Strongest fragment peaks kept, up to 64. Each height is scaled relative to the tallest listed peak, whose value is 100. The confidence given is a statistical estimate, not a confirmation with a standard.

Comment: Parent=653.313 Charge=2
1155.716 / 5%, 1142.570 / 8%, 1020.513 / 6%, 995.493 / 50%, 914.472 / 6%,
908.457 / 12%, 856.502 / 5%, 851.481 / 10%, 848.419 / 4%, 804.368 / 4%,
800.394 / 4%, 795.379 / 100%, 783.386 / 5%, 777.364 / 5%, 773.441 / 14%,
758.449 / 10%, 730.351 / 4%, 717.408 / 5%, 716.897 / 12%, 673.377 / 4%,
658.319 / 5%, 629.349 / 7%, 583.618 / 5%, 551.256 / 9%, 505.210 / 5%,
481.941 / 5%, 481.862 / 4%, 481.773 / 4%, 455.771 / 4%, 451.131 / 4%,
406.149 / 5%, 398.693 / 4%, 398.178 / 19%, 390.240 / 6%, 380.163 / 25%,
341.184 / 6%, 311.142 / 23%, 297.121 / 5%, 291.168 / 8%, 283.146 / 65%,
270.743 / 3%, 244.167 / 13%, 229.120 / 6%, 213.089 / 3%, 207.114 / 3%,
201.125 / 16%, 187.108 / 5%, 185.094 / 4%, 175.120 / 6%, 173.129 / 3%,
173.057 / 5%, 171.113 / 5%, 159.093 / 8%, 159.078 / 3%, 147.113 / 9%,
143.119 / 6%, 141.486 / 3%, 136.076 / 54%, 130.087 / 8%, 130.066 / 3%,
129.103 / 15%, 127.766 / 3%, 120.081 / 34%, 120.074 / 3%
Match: YFSLPFC(cm)VGSK
Est. probability: 99%
Mods: carboxymethylation on C7; Molecular formula: C62H88N12O17S; Bond coverage: 8 of 10; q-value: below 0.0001; Protein match: Transmembrane 9 superfamily member 3 (Tm9sf3, Q9ET30); Taxon: Mus musculus; Observed mass: 1304.611 Da
Annotation: y7+ 795.379, a2+ 283.146, immonium Y 136.076, y9+ 995.493, immonium F 120.081, b3-H2O+ 380.163, b2+ 311.142, b3+ 398.178, int. SL 201.125, y1-H2O+ 129.103, y8+ 908.457, y1+ 147.113, y5+ 551.256, y10+ 1142.570, y3+ 291.168, y1-NH3+ 130.087, y4+ 390.240, y7-H2O+ 777.364, int. PFC(cm) 406.149, int. SL-CO 173.129

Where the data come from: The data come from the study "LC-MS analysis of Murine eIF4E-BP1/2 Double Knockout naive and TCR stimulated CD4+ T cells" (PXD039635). The biological source of the sample is Mus musculus. Sample details: material: CD4+ T cells. Proteins were subjected to digestion with trypsin. Which instrument? Orbitrap Fusion.